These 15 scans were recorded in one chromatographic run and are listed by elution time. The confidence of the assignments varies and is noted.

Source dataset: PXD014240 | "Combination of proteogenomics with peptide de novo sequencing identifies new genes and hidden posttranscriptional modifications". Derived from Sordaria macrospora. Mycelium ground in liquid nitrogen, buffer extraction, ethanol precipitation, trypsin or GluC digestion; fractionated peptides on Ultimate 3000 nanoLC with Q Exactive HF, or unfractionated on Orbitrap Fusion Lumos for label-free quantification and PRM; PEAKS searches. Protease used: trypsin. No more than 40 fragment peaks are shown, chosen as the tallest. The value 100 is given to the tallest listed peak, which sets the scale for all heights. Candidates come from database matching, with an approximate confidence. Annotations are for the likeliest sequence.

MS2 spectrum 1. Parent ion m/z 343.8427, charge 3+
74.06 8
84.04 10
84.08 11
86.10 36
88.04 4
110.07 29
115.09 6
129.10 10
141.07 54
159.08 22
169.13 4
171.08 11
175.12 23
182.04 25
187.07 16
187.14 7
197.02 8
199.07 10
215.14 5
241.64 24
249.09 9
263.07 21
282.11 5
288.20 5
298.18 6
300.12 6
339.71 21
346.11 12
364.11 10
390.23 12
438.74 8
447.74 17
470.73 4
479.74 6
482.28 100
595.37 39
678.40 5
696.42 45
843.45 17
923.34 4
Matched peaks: 74.06 = Imm-T | 86.10 = Imm-L/I | 88.04 = Imm-D | 110.07 = Imm-H | 159.08 = a2 | 175.12 = y1 | 187.07 = b2 | 187.14 = internal-TL-28 | 215.14 = internal-TL | 241.64 = y4^2 | 249.09 = internal-M(ox)T | 263.07 = internal-DM(ox) | 288.20 = y2 | 298.18 = y5^2 | 339.71 = y6-18^2 | 346.11 = internal-DM(ox)T-18 | 364.11 = internal-DM(ox)T | 447.74 = y8-64^2 | 470.73 = y8-18^2 | 479.74 = y8^2 | 482.28 = y4 | 595.37 = y5 | 678.40 = y6-18 | 696.42 = y6 | 843.45 = y7
Sequence: ADM(ox)TLHGLR, 99%
Calculated mass: 1028.5073 Da | Measured neutral mass: 1028.506 Da | Residues the ladder does not order: H6-G7

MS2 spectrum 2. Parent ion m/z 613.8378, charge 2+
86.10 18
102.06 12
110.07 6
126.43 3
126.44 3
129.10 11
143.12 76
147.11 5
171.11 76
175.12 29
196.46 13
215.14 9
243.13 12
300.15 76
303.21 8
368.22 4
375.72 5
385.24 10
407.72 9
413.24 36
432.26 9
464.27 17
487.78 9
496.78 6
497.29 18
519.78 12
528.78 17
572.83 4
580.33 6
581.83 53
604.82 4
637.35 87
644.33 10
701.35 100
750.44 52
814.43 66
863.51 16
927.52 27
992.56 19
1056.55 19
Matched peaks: 86.10 = Imm-L/I | 102.06 = Imm-E | 110.07 = Imm-H | 143.12 = a2 | 171.11 = b2 | 175.12 = y1 | 215.14 = internal-IE-28 | 243.13 = internal-IE | 300.15 = b3 | 303.21 = y2 | 375.72 = y7-64^2 | 407.72 = y7^2 | 413.24 = b4 | 432.26 = y8-64^2 | 464.27 = y8^2 | 496.78 = y9-64^2 | 497.29 = y4 | 519.78 = y9-18^2 | 528.78 = y9^2 | 580.33 = y5-64 | 581.83 = prec-64^2 | 637.35 = y6-64 | 644.33 = y5 | 701.35 = y6 | 750.44 = y7-64 | 814.43 = y7 | 927.52 = y8 | 992.56 = y9-64
Sequence: GIELLGM(ox)GHKR, 99%
Calculated mass: 1225.6601 Da | Measured neutral mass: 1225.661 Da | Residues the ladder does not order: G1-I2, G8-H9

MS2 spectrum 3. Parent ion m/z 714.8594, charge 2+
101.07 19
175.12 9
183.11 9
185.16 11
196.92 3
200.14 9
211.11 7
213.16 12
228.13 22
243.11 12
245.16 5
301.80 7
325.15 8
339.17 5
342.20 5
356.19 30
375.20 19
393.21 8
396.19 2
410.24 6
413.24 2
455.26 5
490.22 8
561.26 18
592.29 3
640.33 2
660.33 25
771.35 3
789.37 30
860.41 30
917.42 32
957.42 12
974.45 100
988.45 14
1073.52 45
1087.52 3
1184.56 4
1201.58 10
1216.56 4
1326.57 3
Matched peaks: 101.07 = Imm-Q | 175.12 = y1 | 200.14 = a2 | 211.11 = b2-17 | 228.13 = b2 | 243.11 = internal-NQ | 339.17 = b3-17 | 356.19 = b3 | 375.20 = y3 | 455.26 = b4 | 490.22 = y4 | 561.26 = y5 | 592.29 = y11-18^2 | 660.33 = y6 | 789.37 = y7 | 860.41 = y8 | 957.42 = y9-17 | 974.45 = y9 | 1073.52 = y10 | 1184.56 = y11-17 | 1201.58 = y11
Sequence: LNQVNAEVADAER, 99%
Calculated mass: 1427.7005 Da | Measured neutral mass: 1427.704 Da | Residues the ladder does not order: L1-N2, A11-E12
Likely interfering peptide: LVEVAPESEEQAK, charge 2, m/z 714.87; its peaks: 213.16 = b2 | 342.20 = b3 | 917.42 = y8 | 988.45 = y9 | 1216.56 = y11

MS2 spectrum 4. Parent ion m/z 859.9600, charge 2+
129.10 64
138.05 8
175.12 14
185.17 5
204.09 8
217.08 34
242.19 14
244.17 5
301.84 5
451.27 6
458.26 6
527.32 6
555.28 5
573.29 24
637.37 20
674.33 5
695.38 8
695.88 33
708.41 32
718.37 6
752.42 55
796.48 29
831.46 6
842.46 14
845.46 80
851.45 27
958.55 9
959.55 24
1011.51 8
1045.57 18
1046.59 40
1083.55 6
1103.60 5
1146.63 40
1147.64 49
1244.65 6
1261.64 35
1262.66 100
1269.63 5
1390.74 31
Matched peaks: 175.12 = y1 | 217.08 = b2 | 242.19 = internal-LK | 451.27 = y3 | 458.26 = b4 | 555.28 = b5-18 | 573.29 = b5 | 637.37 = y5 | 674.33 = b6 | 695.38 = y12^2 | 708.41 = y6 | 845.46 = y7 | 851.45 = prec-17^2 | 958.55 = y8 | 1011.51 = b9 | 1045.57 = y9 | 1146.63 = y10 | 1147.64 = y10 M+1 | 1261.64 = y11
Sequence: SELKDTSIHASVIYR, 99%
Calculated mass: 1717.8999 Da | Measured neutral mass: 1717.905 Da | Residues the ladder does not order: S1-E2, S11-V12, I13-Y14

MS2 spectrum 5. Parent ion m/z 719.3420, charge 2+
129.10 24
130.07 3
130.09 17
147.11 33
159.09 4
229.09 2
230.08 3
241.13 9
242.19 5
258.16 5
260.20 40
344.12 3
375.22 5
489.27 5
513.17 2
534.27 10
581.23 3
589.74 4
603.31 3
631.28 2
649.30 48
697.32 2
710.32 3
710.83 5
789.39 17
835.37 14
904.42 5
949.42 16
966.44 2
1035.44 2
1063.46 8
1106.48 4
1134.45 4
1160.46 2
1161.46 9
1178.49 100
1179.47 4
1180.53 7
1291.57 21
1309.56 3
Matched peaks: 129.10 = y1-18 | 130.09 = y1-17 | 147.11 = y1 | 159.09 = Imm-W | 229.09 = internal-NN | 230.08 = internal-ND | 241.13 = b2-17 | 242.19 = y2-18 | 258.16 = b2 | 260.20 = y2 | 344.12 = internal-NND | 375.22 = y3 | 489.27 = y4 | 534.27 = b4 | 581.23 = b9-17^2 | 589.74 = b9^2 | 603.31 = y5 | 631.28 = b5-18 | 649.30 = b5 | 710.83 = prec-17^2 | 789.39 = y6 | 835.37 = b6 | 904.42 = y7 | 949.42 = b7 | 1063.46 = b8 | 1160.46 = b9-18 | 1161.46 = b9-17 | 1178.49 = b9 | 1180.53 = y9 | 1291.57 = b10
Sequence: TRFEDWNNDLK, 99%
Calculated mass: 1436.6684 Da | Measured neutral mass: 1436.669 Da | Residues the ladder does not order: T1-R2, F3-E4

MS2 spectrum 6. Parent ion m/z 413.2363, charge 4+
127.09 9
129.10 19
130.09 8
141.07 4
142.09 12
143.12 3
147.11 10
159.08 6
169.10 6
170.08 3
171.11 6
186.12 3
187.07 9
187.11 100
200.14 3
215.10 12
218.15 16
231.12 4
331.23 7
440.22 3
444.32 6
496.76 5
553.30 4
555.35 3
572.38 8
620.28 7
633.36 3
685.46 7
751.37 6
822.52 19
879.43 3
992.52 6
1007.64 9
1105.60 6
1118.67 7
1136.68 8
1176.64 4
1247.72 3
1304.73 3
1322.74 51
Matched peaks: 129.10 = y1-18 | 130.09 = y1-17 | 143.12 = internal-LG-28 | 147.11 = y1 | 159.08 = internal-GE-28 | 171.11 = internal-LG | 186.12 = internal-GK | 187.07 = internal-GE | 187.11 = a2 | 200.14 = y2-18 | 215.10 = b2 | 218.15 = y2 | 331.23 = y3 | 444.32 = y4 | 555.35 = y5-17 | 572.38 = y5 | 633.36 = y11^2 | 685.46 = y6 | 822.52 = y7 | 1007.64 = y9 | 1118.67 = y10-18 | 1136.68 = y10 | 1247.72 = y11-18 | 1304.73 = y12-18 | 1322.74 = y12
Sequence: DVLGEEGKHIQIIAK, 99%
Calculated mass: 1648.9148 Da | Measured neutral mass: 1648.916 Da | Residues the ladder does not order: D1-V2, G7-K8

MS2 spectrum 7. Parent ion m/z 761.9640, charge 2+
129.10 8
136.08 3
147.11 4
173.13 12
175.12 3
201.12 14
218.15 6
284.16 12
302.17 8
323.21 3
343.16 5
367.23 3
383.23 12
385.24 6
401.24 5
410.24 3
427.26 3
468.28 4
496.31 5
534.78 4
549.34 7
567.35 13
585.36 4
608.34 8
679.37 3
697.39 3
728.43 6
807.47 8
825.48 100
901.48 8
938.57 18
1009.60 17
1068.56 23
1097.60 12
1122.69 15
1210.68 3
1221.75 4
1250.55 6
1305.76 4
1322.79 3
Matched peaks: 129.10 = y1-18 | 147.11 = y1 | 173.13 = a2 | 201.12 = b2 | 218.15 = y2 | 284.16 = b3-18 | 302.17 = b3 | 323.21 = internal-PPK | 383.23 = b4-18 | 385.24 = internal-TVLA | 401.24 = b4 | 496.31 = b5-18 | 567.35 = b6-18 | 585.36 = b6 | 608.34 = internal-PPKGLD | 728.43 = y7 | 807.47 = y8-18 | 825.48 = y8 | 938.57 = y9 | 1009.60 = y10 | 1122.69 = y11 | 1221.75 = y12 | 1322.79 = y13
Sequence: TVTVLAIPPKGLDAK, 99%
Calculated mass: 1521.9130 Da | Measured neutral mass: 1521.913 Da | Residues the ladder does not order: T1-V2, P9-D13
Likely interfering peptide: QGKLPVPGWVDTVK, charge 2, m/z 762.43; its peaks: 427.26 = b4 | 901.48 = y8 | 1097.60 = y10 | 1210.68 = y11

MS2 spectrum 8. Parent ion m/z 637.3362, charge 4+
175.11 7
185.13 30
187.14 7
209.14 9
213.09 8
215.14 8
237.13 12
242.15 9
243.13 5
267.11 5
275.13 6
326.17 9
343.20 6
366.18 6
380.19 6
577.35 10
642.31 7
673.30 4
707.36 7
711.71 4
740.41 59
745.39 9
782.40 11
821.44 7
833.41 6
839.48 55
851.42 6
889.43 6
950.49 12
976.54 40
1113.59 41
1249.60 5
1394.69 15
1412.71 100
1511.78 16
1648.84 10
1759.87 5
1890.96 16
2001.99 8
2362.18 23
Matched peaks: 185.13 = b2 | 187.14 = internal-TL-28 | 209.14 = internal-HV-28 | 215.14 = internal-TL | 237.13 = internal-HV | 242.15 = internal-LQ | 243.13 = internal-LE | 267.11 = internal-EH | 275.13 = internal-HH | 343.20 = internal-TLQ | 366.18 = internal-EHV | 380.19 = internal-IEH | 577.35 = y5 | 673.30 = internal-PSDHHV | 740.41 = y6 | 839.48 = y7 | 889.43 = y15^2 | 976.54 = y8 | 1113.59 = y9 | 1394.69 = y12-18 | 1412.71 = y12 | 1511.78 = y13 | 1648.84 = y14 | 1759.87 = y15-18 | 1890.96 = y16 | 2001.99 = y17-17 | 2362.18 = y20
Sequence: ALETLQIEHVPSDHHVYAALFR, 99%
Calculated mass: 2545.3078 Da | Measured neutral mass: 2545.316 Da | Residues the ladder does not order: A1-L2, E3-Q6, P11-D13, A18-R22

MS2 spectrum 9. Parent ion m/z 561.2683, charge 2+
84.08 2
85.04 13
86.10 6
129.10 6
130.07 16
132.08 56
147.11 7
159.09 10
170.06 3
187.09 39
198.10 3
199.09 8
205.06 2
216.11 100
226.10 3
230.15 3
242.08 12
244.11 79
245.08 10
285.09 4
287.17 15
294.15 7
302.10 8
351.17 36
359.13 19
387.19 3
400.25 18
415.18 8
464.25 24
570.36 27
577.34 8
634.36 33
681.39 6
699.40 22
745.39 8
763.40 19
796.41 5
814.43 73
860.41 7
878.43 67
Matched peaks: 84.08 = Imm-K-17 | 86.10 = Imm-L/I | 129.10 = y1-18 | 147.11 = y1 | 159.09 = Imm-W | 205.06 = internal-GM(ox) | 216.11 = a2 | 226.10 = b2-18 | 230.15 = y2-64 | 244.11 = b2 | 245.08 = internal-DE | 287.17 = y3-64 | 294.15 = y2 | 302.10 = internal-DEG | 351.17 = y3 | 359.13 = b3 | 400.25 = y4-64 | 415.18 = internal-DEGL | 464.25 = y4 | 570.36 = y6-64 | 577.34 = y5 | 634.36 = y6 | 699.40 = y7-64 | 745.39 = y7-18 | 763.40 = y7 | 814.43 = y8-64 | 860.41 = y8-18 | 878.43 = y8
Sequence: GWDEGLLGM(ox)K, 99%
Calculated mass: 1120.5223 Da | Measured neutral mass: 1120.522 Da | Residues the ladder does not order: G1-W2

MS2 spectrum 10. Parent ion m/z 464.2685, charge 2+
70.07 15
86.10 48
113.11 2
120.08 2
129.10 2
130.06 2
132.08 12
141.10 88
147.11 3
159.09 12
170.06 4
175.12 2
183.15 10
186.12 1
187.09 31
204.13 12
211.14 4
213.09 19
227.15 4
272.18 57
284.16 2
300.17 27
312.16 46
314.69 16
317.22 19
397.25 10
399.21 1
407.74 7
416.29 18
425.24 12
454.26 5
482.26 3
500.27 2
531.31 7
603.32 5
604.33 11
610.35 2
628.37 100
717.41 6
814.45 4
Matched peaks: 70.07 = Imm-P | 86.10 = Imm-L/I | 129.10 = y1-18 | 147.11 = y1 | 159.09 = Imm-W | 186.12 = y2-18 | 204.13 = y2 | 213.09 = internal-PD | 272.18 = a2 | 300.17 = b2 | 312.16 = internal-PDV | 314.69 = y6^2 | 317.22 = y3 | 399.21 = y7-17^2 | 416.29 = y4 | 425.24 = internal-PDVL | 482.26 = internal-PDVLG | 531.31 = y5 | 610.35 = y6-18 | 628.37 = y6
Sequence: LWPDVLGK, 99%
Calculated mass: 926.5226 Da | Measured neutral mass: 926.522 Da | Residues the ladder does not order: L1-W2

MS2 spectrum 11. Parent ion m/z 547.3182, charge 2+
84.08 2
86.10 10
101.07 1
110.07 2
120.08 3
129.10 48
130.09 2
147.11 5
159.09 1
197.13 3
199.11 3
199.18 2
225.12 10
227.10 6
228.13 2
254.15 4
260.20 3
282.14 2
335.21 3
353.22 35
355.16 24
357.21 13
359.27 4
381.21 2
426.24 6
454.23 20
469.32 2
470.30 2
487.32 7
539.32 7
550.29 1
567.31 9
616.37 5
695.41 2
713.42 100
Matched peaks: 84.08 = Imm-K-17 | 86.10 = Imm-L/I | 101.07 = Imm-Q | 129.10 = y1-18 | 130.09 = y1-17 | 147.11 = y1 | 197.13 = a2 | 199.11 = internal-PE-28 | 225.12 = b2 | 227.10 = internal-PE | 228.13 = internal-QV | 254.15 = a3 | 260.20 = y2 | 282.14 = b3 | 353.22 = a4 | 355.16 = internal-PEQ | 357.21 = y6^2 | 359.27 = y3 | 381.21 = b4 | 454.23 = internal-VPEQ | 469.32 = y4-18 | 470.30 = y4-17 | 487.32 = y4 | 567.31 = internal-PEQVL | 616.37 = y5 | 695.41 = y6-18 | 713.42 = y6
Sequence: (pyro)-QLGVPEQVLK, 99%
Calculated mass: 1092.6179 Da | Measured neutral mass: 1092.622 Da | Residues the ladder does not order: Q1-L2

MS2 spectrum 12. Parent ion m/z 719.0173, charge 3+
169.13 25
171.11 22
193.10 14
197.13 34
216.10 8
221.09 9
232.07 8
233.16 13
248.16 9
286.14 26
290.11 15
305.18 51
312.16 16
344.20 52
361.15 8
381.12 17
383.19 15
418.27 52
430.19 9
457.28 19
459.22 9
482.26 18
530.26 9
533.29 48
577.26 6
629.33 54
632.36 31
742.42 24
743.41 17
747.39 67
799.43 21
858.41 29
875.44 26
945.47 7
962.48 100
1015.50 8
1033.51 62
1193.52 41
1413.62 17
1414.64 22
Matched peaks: 171.11 = b2 | 193.10 = internal-GY-28 | 197.13 = internal-PV | 216.10 = internal-SQ | 221.09 = internal-GY | 232.07 = internal-C(cam)A | 248.16 = y2 | 286.14 = b3 | 305.18 = y3 | 312.16 = internal-DPV | 344.20 = internal-PVF | 381.12 = internal-GYC(cam) | 383.19 = b4 | 418.27 = y4 | 430.19 = internal-SQDV | 457.28 = internal-PVFI | 459.22 = internal-DPVF | 482.26 = b5 | 533.29 = y5 | 629.33 = b6 | 632.36 = y6 | 742.42 = b7 | 747.39 = y7 | 799.43 = b8 | 858.41 = y8-17 | 875.44 = y8 | 945.47 = y9-17 | 962.48 = y9 | 1015.50 = y10-18 | 1033.51 = y10 | 1413.62 = y13
Sequence: VADPVFIGYC(cam)ASQDVDIGTK, 99%
Calculated mass: 2154.0303 Da | Measured neutral mass: 2154.030 Da | Residues the ladder does not order: V1-A2, Y9-C10, T19-K20

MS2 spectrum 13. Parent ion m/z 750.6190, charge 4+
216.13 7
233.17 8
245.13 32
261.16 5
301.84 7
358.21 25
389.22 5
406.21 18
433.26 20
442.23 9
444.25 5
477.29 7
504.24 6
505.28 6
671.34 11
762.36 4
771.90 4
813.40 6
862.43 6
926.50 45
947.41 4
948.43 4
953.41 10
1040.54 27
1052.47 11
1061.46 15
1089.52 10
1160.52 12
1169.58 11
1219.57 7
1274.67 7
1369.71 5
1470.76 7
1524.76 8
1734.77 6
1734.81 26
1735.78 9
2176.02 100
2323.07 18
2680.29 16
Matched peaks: 358.21 = internal-PFL | 389.22 = y3 | 442.23 = internal-PESK | 504.24 = y4 | 505.28 = internal-PFLF | 947.41 = y7 | 1061.46 = y8 | 1160.52 = y9 | 1734.81 = y14 | 2176.02 = y18 | 2323.07 = y19 | 2680.29 = y22
Sequence: GVYPFLFPESKPDFSKVNWQEDVDR, 90%
Calculated mass: 2998.4501 Da | Measured neutral mass: 2998.447 Da | Residues the ladder does not order: G1-Y3, P4-L6, P8-K11, P12-K16, W19-E21, V23-R25

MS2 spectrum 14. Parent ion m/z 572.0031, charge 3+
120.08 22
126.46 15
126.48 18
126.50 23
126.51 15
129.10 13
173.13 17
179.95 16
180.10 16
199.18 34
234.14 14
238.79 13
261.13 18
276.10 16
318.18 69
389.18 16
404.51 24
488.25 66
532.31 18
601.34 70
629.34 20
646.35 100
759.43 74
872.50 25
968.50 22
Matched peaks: 129.10 = y1-18 | 261.13 = b2 | 276.10 = internal-M(ox)Q | 318.18 = y3 | 389.18 = b3 | 488.25 = b4 | 532.31 = y5 | 601.34 = b5 | 646.35 = y6 | 759.43 = y7 | 872.50 = y8
Sequence: IM(ox)QVLLQLLNTINGK, 99%
Calculated mass: 1712.9859 Da | Measured neutral mass: 1712.987 Da | Residues the ladder does not order: I1-M2, L6-Q7, T11-I12, N13-K15

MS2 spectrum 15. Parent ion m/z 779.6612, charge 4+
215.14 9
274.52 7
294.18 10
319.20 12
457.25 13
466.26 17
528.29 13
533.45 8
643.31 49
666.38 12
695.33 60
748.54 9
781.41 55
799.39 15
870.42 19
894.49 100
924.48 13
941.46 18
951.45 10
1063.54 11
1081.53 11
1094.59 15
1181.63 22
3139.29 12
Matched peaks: 294.18 = internal-PPV | 319.20 = y3 | 457.25 = internal-VPIM(ox) | 466.26 = y4 | 528.29 = internal-PIM(ox)VA | 643.31 = internal-PIM(ox)VAD | 666.38 = y6 | 781.41 = y7 | 894.49 = y8 | 924.48 = b9-18 | 1094.59 = y10 | 1181.63 = y11
Sequence: TVPIM(ox)VADVGAAPPVSQADVSSILDTVFTAK, 60%
Measured neutral mass: 3114.616 Da